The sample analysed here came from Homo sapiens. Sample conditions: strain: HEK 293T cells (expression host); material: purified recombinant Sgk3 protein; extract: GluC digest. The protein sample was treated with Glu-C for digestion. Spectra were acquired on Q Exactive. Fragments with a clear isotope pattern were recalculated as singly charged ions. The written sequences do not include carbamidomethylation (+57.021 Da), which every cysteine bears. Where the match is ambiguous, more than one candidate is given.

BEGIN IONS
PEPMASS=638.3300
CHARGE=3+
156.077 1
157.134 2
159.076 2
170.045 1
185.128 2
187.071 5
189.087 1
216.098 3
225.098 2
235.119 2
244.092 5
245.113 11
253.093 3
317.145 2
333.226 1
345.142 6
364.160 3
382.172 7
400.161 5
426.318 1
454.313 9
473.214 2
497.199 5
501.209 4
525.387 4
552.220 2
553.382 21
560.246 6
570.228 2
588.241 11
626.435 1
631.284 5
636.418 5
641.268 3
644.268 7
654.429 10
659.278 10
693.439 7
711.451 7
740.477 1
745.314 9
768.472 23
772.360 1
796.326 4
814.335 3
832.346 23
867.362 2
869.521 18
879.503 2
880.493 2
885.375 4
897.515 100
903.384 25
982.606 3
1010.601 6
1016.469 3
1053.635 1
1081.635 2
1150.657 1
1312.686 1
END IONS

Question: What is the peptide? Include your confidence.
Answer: RLALVTGGEIASTFDHPE, high, 99%

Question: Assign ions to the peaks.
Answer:
mz,ion
245.113,y2 +PE
382.172,y3 +H
497.199,y4 +D
644.268,y5 +F
745.314,y6 +T
832.346,y7 +S
903.384,y8 +A
1016.469,y9 +I
454.313,b4
553.382,b5 +V
654.429,b6 +T
711.451,b7 +G
768.472,b8 +G
897.515,b9 +E
1010.601,b10 +I
1081.635,b11 +A
364.160,y3-H2O
814.335,y7-H2O
885.375,y8-H2O
636.418,b6-H2O
693.439,b7-H2O
879.503,b9-H2O
880.493,b9-NH3
1150.657,b12-H2O
426.318,a4
525.387,a5
626.435,a6
740.477,a8
869.521,a9
982.606,a10
1053.635,a11
157.134,int LA-CO
159.076,int TG
185.128,int LA
187.071,int GE
189.087,int ST
216.098,int TGG
225.098,int DH-CO
235.119,int HP
244.092,int GGE
253.093,int DH
345.142,int TGGE
400.161,int FDH
501.209,int TFDH